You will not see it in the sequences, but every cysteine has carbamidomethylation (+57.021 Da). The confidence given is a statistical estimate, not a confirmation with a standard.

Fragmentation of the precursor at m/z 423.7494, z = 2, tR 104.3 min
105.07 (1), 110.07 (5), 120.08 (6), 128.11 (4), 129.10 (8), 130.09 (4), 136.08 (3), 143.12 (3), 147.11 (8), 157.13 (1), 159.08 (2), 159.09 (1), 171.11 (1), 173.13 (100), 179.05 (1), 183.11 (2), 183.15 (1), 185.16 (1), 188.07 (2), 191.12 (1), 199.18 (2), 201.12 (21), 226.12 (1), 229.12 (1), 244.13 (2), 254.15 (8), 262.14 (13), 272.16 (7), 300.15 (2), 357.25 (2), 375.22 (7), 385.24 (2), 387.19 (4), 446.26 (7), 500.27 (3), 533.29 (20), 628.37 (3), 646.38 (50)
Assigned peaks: 147.11 = y1, 262.14 = y2, 375.22 = y3, 446.26 = y4, 533.29 = y5, 646.38 = y6, 201.12 = b2, 129.10 = y1-H2O, 130.09 = y1-NH3, 244.13 = y2-H2O, 628.37 = y6-H2O, 183.11 = b2-H2O, 173.13 = a2, 159.08 = internal-SA, 229.12 = internal-LD, 254.15 = internal-LSA-H2O, 272.16 = internal-LSA, 300.15 = internal-ALD, 385.24 = internal-ILSA, 387.19 = internal-SALD
Top candidate: SILSALDK, 0.99
PTMs: none | Elemental formula: C37H67N9O13 | Precursor mass error: -1.9 ppm | Species: Homo sapiens | Neutral mass: 845.484 Da | Stretches of unproven order: S1-I2

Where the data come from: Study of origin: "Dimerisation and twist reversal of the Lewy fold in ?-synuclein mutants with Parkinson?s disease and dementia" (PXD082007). The sample derives from Homo sapiens. The sample: material: brain; extract: sarkosyl-insoluble fraction; method: label-free LC-MS/MS, Q Exactive Plus. Protease used: trypsin. Fragmentation = HCD.